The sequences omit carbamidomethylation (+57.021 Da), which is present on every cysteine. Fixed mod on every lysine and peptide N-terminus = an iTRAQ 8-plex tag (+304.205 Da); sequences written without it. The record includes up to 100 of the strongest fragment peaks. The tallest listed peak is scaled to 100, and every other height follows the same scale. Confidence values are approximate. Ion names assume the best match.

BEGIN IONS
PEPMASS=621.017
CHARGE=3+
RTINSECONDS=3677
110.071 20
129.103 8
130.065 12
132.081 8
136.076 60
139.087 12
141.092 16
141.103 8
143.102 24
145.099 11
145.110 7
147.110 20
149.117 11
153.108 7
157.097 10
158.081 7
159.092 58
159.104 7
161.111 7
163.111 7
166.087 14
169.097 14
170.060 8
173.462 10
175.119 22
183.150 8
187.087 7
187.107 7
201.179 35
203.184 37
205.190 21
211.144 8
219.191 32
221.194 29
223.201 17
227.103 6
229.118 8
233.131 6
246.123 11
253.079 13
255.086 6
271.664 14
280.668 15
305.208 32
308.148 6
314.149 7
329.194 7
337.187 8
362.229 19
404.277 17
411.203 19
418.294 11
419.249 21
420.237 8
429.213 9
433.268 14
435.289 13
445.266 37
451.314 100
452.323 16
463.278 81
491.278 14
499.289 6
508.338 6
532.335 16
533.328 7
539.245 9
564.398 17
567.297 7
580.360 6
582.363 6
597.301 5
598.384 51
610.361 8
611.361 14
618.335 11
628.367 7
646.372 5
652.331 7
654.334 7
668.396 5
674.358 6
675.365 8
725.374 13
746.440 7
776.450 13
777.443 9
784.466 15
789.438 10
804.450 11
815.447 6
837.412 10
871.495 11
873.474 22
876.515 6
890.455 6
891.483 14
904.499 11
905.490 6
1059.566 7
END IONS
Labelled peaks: 451.314: y1 +K | 598.384: y2 +F | 784.466: y3 +W | 871.495: y4 +S | 362.229: b1 +G | 463.278: b2 +T | 804.450: b5 +PPF | 891.483: b6 +S | 445.266: b2-H2O | 873.474: b6-H2O | 1059.566: b8-H2O | 435.289: a2 | 532.335: a3 | 429.213: internal PPFS | 159.092: Imm-W
Candidate sequences:
* GTPPFSVSWFK: high
Modified residues: only the fixed ones | Formula: C76[13C]14H133N19[15N]2O21 | Calculated monoisotopic mass: 1860.0395 Da | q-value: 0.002 | Residues whose order the peaks leave open: P3-F5

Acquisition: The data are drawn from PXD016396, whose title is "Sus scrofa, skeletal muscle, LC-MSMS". Organism: Sus scrofa domesticus. Digestion was done with trypsin. Acquisition details: instrument Orbitrap Fusion, fragmentation HCD.